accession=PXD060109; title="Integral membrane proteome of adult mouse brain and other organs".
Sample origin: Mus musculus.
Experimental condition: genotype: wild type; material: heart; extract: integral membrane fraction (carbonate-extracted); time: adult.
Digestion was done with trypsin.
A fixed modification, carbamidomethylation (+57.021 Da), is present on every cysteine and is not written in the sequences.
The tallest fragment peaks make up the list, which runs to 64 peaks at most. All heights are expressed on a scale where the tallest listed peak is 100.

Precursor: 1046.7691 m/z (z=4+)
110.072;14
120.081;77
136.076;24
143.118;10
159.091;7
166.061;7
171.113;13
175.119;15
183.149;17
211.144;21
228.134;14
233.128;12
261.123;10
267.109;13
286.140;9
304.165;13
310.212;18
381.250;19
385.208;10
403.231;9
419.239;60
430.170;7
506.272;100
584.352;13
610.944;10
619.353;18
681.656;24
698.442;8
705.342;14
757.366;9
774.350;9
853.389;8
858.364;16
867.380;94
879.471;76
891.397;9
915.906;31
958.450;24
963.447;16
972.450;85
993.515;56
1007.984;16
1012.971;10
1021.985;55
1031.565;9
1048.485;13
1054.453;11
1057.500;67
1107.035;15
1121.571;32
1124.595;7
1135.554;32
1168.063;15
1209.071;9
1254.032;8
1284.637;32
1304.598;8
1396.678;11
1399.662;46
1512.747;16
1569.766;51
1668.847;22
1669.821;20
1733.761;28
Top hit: HT[Formyl]YGGSFLYHLNEGEPLVAVGFVVGLDYQNPYLSPFR [70%] / [Formyl]-HTYGGSFLYHLNEGEPLVAVGFVVGLDYQNPYLSPFR [5%]
Precursor neutral mass: 4183.047 Da
Peak identities for the leading candidate: 110.072 is Imm-H | 120.081 is Imm-F | 136.076 is Imm-Y | 143.118 is VA-CO internal | 171.113 is VA internal | 175.119 is y(1)+ | 183.149 is PL-CO internal | 211.144 is PL internal | 228.134 is LN internal | 233.128 is PY-CO internal | 261.123 is PY internal | 267.109 is b(2)+ | 286.140 is GLD internal | 304.165 is VGF internal | 310.212 is PLV internal | 381.250 is PLVA internal | 385.208 is VGLD internal | 403.231 is VGFV internal | 419.239 is y(3)+ | 430.170 is b(3)+ | 506.272 is y(4)+ | 610.944 is b(16)+++ | 619.353 is y(5)+ | 681.656 is b(18)+++ | 705.342 is b(19)+++ | 757.366 is b(21)+++ | 774.350 is b(13)++ | 867.380 is b(15)++ | 879.471 is y(7)+ | 891.397 is b(8)+ | 915.906 is b(16)++ | 963.447 is b(17)-H2O++ | 972.450 is b(17)++ | 993.515 is y(8)+ | 1012.971 is b(18)-H2O++ | 1021.985 is b(18)++ | 1048.485 is b(19)-H2O++ | 1054.453 is b(9)+ | 1057.500 is b(19)++ | 1107.035 is b(20)++ | 1121.571 is y(9)+ | 1135.554 is b(21)++ | 1209.071 is b(22)++ | 1284.637 is y(10)+ | 1304.598 is b(11)+ | 1399.662 is y(11)+ | 1512.747 is y(12)+ | 1569.766 is y(13)+ | 1668.847 is y(14)+ | 1733.761 is b(15)+